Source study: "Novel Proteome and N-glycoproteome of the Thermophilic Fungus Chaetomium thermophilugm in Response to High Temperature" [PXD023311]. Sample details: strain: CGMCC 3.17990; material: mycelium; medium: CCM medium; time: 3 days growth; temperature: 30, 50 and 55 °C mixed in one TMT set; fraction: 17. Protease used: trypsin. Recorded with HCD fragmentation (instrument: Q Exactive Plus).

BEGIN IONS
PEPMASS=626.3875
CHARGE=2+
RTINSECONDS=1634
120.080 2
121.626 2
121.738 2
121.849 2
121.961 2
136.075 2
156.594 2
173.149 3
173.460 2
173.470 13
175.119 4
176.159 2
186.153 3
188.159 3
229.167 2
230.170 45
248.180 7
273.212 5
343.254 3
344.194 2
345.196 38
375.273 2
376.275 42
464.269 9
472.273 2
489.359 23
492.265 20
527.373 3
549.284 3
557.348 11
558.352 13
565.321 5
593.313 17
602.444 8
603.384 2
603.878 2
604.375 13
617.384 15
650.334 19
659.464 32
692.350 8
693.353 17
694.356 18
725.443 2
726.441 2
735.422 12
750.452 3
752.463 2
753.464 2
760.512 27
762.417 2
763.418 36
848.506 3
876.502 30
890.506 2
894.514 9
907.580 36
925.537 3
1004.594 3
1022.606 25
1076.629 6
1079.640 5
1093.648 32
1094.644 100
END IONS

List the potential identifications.
  [TMT6plex]-DFTGLLK[TMT6plex], 0.99

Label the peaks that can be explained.
376.275 [y1]; 489.359 [y2]; 602.444 [y3]; 659.464 [y4]; 760.512 [y5]; 907.580 [y6]; 345.196 [b1]; 492.265 [b2]; 593.313 [b3]; 650.334 [b4]; 763.418 [b5]; 876.502 [b6]; 464.269 [a2]; 565.321 [a3]; 735.422 [a5]; 848.506 [a6]; 617.384 [precursor-H2O++]; 120.080 [immonium F]; 230.170 [tag ion]

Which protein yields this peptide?
Histidine--tRNA ligase, mitochondrial (CTHT_0057790, G0SCM8, Chaetomium thermophilum), residues 395 to 401.

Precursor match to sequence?
The calculated m/z comes out at 626.3893, for an error of -2.9 ppm.